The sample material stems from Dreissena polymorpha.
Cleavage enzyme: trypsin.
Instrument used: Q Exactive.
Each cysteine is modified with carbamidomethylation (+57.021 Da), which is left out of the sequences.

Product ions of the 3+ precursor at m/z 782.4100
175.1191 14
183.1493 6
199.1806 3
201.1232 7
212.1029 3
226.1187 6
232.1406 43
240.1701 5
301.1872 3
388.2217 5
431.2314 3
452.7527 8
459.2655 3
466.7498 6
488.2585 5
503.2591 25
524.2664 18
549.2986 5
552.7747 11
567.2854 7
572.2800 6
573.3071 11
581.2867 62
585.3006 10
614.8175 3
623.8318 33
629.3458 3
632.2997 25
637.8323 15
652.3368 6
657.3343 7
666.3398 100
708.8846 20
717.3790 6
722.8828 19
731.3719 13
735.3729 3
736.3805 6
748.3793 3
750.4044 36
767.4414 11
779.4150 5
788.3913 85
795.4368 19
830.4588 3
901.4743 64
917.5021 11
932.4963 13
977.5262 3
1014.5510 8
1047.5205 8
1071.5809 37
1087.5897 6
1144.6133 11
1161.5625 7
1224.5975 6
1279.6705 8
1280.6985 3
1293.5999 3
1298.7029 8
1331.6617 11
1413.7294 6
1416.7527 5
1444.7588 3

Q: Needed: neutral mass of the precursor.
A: 2344.208 Da, calculated as (m/z − 1.00728) × 3.

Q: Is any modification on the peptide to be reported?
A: The answer is no.

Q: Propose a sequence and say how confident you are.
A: ADLERPIHDGGLGILGVEGVDGR [99%]

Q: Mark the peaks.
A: 175.12 is y1; 232.14 is y2; 503.26 is y5; 632.30 is y6; 731.37 is y7; 788.39 is y8; 901.47 is y9; 1014.55 is y10; 1071.58 is y11; 1298.70 is y14; 1413.73 is y15; 585.30 is b5; 795.44 is b7; 932.50 is b8; 466.75 is b8^2; 1047.52 is b9; 524.27 is b9^2; 552.77 is b10^2; 1161.56 is b11; 581.29 is b11^2; 637.83 is b12^2; 1331.66 is b13; 666.34 is b13^2; 1444.76 is b14; 722.88 is b14^2; 779.42 is b15^2; 1280.70 is y14-H2O; 567.29 is b5-H2O; 572.28 is b11-H2O^2; 657.33 is b13-H2O^2; 767.44 is a7; 1416.75 is a14